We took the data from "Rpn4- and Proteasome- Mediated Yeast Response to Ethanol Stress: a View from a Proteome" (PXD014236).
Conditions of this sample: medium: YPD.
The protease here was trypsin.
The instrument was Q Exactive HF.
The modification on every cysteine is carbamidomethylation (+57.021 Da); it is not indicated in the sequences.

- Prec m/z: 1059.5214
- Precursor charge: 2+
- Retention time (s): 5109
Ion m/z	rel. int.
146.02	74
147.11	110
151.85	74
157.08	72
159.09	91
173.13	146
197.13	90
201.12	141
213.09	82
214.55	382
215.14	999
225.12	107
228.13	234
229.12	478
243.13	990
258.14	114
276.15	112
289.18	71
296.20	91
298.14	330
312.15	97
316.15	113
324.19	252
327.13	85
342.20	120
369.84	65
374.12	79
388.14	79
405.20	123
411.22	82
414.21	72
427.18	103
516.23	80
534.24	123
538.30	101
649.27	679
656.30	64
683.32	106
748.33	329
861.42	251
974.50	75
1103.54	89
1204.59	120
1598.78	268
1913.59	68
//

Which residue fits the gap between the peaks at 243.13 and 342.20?
Delta = 99.07; match: valine (V) (residue mass 99.07).

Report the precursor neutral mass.
That works out to 2117.028 Da: (m/z − 1.00728) × 2.

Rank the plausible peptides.
EIVESLNETELLVDEEEK
Confidence in the match: 0.99
Next best: -

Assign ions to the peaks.
215.14 = a(2), 243.13 = b(2), 649.27 = y(5), 229.12 = internal VE, 298.14 = internal VES-H2O, 748.33 = y(6), 324.19 = b(3)-H2O, 861.42 = y(7), 228.13 = internal LN, 173.13 = internal SL-CO, 201.12 = internal SL, 405.20 = y(3), 534.24 = y(4), 342.20 = b(3), 1204.59 = y(10), 258.14 = y(2)-H2O, 316.15 = internal VES, 276.15 = y(2), 147.11 = y(1), 225.12 = b(2)-H2O, 1103.54 = y(9), 516.23 = y(4)-H2O, 374.12 = internal DEE, 974.50 = y(8)

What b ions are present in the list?
b2 and b3.

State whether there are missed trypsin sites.
None present.